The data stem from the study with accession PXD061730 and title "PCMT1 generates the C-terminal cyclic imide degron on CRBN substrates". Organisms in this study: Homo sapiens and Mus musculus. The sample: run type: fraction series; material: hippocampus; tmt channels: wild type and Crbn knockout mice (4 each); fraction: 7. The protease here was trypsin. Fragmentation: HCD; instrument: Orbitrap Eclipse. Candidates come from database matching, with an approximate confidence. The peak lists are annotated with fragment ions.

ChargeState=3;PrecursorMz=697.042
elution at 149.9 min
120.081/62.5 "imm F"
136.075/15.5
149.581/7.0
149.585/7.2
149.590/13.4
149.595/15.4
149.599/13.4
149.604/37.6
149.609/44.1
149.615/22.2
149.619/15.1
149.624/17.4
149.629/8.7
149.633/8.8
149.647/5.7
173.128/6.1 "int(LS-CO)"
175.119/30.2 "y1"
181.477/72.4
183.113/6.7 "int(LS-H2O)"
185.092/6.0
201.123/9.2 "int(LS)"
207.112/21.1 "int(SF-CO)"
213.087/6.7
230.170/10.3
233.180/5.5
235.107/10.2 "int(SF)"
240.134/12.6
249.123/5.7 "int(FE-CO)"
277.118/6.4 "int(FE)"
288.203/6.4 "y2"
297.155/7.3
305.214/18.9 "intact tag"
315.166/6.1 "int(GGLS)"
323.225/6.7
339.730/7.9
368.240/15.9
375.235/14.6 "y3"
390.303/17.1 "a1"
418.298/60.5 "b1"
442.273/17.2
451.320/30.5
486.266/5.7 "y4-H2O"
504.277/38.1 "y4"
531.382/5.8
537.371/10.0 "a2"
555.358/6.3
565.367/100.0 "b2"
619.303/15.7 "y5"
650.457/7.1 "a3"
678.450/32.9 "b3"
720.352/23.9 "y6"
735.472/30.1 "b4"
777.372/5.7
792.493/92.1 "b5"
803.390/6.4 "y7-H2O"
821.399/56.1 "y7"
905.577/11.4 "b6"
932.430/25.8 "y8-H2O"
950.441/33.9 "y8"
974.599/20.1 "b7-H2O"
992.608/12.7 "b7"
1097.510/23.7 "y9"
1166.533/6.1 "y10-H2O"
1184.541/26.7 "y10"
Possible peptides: {"(tmtpro)-LFIGGLSFETTDESLR": 0.99}
Chemical formula: C88[13C]7H150N20[15N]2O30 | Calculated monoisotopic mass: 2088.1064 Da | Cleavages seen: 15 of 15 | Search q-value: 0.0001 | Precursor neutral mass: 2088.104 Da